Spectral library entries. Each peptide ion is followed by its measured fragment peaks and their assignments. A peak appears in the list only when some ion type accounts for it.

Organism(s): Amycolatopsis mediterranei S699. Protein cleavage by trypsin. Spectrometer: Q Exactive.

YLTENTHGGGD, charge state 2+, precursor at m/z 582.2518
<peaks>
84.044 = 31 (Imm-E-H2O)
86.097 = 284 (Imm-L/I)
110.072 = 90 (Imm-H)
136.075 = 999 (Imm-Y)
187.143 = 22 (internal-LT-CO)
195.087 = 19 (internal-HG)
203.103 = 50 (internal-TE-CO)
215.139 = 18 (internal-LT)
231.097 = 28 (internal-TE)
249.159 = 841 (a2)
277.154 = 200 (b2)
410.176 = 18 (internal-NTHG)
442.166 = 178 (y5)
491.716 = 19 (y10-H2O++)
543.211 = 62 (y6)
657.255 = 147 (y7)
704.331 = 22 (b6-H2O)
768.287 = 62 (y8-H2O)
786.293 = 76 (y8)
869.334 = 65 (y9-H2O)
870.321 = 32 (y9-NH3)
887.346 = 552 (y9)
982.419 = 22 (y10-H2O)
1000.433 = 76 (y10)
</peaks>
Confidence: very strong, 99%

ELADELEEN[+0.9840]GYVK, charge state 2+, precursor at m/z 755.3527
<peaks>
129.102 = 132 (y1-H2O)
130.086 = 45 (y1-NH3)
136.076 = 109 (Imm-Y)
147.113 = 119 (y1)
159.076 = 28 (internal-AD-CO)
187.072 = 165 (internal-AD)
215.139 = 999 (a2)
217.082 = 25 (internal-DE-CO)
225.123 = 148 (b2-H2O)
243.134 = 471 (b2)
245.075 = 255 (internal-DE)
246.180 = 118 (y2)
296.160 = 125 (b3-H2O)
298.102 = 26 (internal-ADE-H2O)
300.155 = 26 (internal-LAD)
314.173 = 25 (b3)
316.114 = 205 (internal-ADE)
358.160 = 38 (internal-DEL)
372.175 = 25 (internal-ELE)
409.245 = 81 (y3)
411.187 = 276 (b4-H2O)
429.197 = 84 (b4)
466.265 = 316 (y4)
487.205 = 32 (internal-DELE)
540.233 = 141 (b5-H2O)
558.240 = 96 (b5)
581.290 = 439 (y5)
692.325 = 102 (y6-H2O)
710.335 = 349 (y6)
821.364 = 139 (y7-H2O)
822.358 = 33 (y7-NH3)
839.376 = 533 (y7)
952.462 = 390 (y8)
1063.490 = 47 (y9-H2O)
1081.506 = 167 (y9)
1196.531 = 244 (y10)
1249.553 = 37 (y11-H2O)
1267.572 = 340 (y11)
</peaks>
Confidence: very strong, 99%

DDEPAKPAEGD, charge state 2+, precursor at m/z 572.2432
<peaks>
84.045 = 90 (Imm-E-H2O)
102.055 = 370 (Imm-E)
134.045 = 333 (y1)
169.097 = 102 (internal-PA)
191.066 = 360 (y2)
200.139 = 117 (internal-AK)
203.066 = 444 (a2)
231.062 = 999 (b2)
297.192 = 150 (internal-PAK)
298.141 = 147 (internal-EPA)
320.107 = 98 (y3)
360.105 = 122 (b3)
392.693 = 561 (y8++)
488.197 = 913 (y5)
594.322 = 149 (internal-PAKPAE)
616.289 = 175 (y6)
784.384 = 960 (y8)
</peaks>
Confidence: very strong, 99%